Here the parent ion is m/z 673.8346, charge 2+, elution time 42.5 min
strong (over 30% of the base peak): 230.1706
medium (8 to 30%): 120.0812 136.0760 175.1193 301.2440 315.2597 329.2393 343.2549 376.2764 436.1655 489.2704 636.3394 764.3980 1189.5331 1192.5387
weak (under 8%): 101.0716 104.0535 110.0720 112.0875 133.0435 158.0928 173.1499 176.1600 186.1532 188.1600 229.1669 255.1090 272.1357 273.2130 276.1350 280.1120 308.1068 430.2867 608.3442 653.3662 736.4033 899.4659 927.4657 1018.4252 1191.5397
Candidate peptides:
#1 (tmt)-VC(cam)FQYMNR (prob. 99%)
Elemental formula: C56[13C]4H92N15[15N]O15S2
Monoisotopic mass: 1345.6474 Da
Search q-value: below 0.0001
Protein: Protein-arginine deiminase type-2 (Padi2, Q08642)
Species: Mus musculus
Neutral mass: 1345.655 Da
Marked peaks: 101.0716 immonium Q, 104.0535 immonium M, 112.0875 immonium R-NH3, 120.0812 immonium F, 133.0435 immonium C(cam), 136.0760 immonium Y, 158.0928 y1-NH3, 175.1193 y1, 230.1706 intact tag, 272.1357 y2-NH3, 301.2440 a1, 329.2393 b1, 436.1655 int(C(cam)FQ), 489.2704 b2, 608.3442 a3, 636.3394 b3, 736.4033 a4, 764.3980 b4, 899.4659 a5, 927.4657 b5, 1018.4252 y7

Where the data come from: Origin (species): Mus musculus. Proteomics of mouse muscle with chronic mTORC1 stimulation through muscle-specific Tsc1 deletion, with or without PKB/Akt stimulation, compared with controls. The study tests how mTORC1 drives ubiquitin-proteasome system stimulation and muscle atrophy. Sample details: material: skeletal muscle. Protease used: trypsin. Note that the instrument was Q Exactive HF.